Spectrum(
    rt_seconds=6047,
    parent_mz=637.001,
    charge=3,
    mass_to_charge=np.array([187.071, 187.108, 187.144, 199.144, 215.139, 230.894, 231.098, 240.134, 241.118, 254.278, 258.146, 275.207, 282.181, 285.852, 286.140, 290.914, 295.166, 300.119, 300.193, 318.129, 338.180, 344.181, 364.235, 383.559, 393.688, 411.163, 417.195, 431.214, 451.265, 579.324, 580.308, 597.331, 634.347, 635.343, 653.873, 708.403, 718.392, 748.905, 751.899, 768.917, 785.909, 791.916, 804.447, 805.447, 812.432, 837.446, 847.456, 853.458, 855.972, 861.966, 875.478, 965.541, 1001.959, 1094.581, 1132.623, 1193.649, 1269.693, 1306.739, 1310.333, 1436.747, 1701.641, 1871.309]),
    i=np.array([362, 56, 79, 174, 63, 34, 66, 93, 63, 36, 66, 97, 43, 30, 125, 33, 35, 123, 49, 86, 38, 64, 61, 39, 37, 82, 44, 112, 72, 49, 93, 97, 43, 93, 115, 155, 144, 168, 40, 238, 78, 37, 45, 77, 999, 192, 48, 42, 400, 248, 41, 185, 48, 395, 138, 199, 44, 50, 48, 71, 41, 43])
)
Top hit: DAVSTELVEKEKEIYR [high]
Mods: none; Formula: C83H137N21O30; Theoretical neutral mass: 1907.9840 Da; Cleavages seen: 13 of 15; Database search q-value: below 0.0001; Protein: Elongation factor Ts (tsf, Q8KBK7); Residues: 203-218; Species: Chlorobaculum tepidum; Observed mass: 1907.981 Da; Stretches of unproven order: D1-A2, Y15-R16
Matched peaks: 187.071 -> b2, 187.108 -> int(VS), 231.098 -> int(TE), 258.146 -> a3, 286.140 -> b3, 300.119 -> int(STE-H2O), 318.129 -> int(STE), 338.180 -> y2, 344.181 -> int(TEL), 417.195 -> int(VSTE), 431.214 -> int(STEL), 451.265 -> y3, 580.308 -> y4, 597.331 -> y9(2+), 653.873 -> y10(2+), 708.403 -> y5, 718.392 -> y11(2+), 768.917 -> y12(2+), 812.432 -> y13(2+), 837.446 -> y6, 853.458 -> y14-NH3(2+), 861.966 -> y14(2+), 965.541 -> y7, 1094.581 -> y8, 1193.649 -> y9, 1306.739 -> y10

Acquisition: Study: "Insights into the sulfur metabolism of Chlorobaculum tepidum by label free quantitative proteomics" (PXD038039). Sample from Chlorobaculum tepidum TLS. Experimental condition: material: whole cell lysate; time: 20 hours post incubation. Protease for the digest: trypsin. Spectra were acquired by HCD fragmentation.